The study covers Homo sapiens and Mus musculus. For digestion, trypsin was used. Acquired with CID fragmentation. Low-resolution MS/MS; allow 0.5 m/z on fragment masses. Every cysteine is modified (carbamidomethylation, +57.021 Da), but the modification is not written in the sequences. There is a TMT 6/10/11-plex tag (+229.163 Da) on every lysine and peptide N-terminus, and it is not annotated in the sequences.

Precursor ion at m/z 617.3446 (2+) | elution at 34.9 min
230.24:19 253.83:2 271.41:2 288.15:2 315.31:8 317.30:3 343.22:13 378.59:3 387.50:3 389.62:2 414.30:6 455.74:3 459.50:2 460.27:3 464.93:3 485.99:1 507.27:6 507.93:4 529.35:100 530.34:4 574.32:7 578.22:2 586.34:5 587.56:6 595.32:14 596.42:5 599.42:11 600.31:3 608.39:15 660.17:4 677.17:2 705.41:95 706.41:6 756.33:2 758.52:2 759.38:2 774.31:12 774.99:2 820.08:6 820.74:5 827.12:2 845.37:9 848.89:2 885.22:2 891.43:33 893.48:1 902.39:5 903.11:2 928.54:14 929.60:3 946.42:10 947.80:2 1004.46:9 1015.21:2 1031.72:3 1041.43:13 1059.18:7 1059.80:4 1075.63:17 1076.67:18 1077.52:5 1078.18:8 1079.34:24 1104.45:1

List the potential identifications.
LADMNATIR, probability 99%

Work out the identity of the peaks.
288.15 y2 | 315.31 a1 | 343.22 b1 | 414.30 b2 | 460.27 y4 | 529.35 b3 | 530.34 b3 M+1 | 574.32 y5 | 608.39 precursor-H2O++ | 705.41 y6 | 706.41 y6 M+1 | 756.33 b5-H2O | 774.31 b5 | 845.37 b6 | 891.43 y8 | 928.54 b7-H2O | 929.60 b7-H2O M+1 | 946.42 b7 | 1041.43 b8-H2O

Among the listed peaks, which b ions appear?
b1, b2, b3, b5, b6 and b7.

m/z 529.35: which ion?
m/z 529.35 is identified as b3, representing the first 3 residues (LAD), charge 1+.

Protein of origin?
Ferroportin (Slc40a1, Q9JHI9, Mus musculus), residues 170 to 178.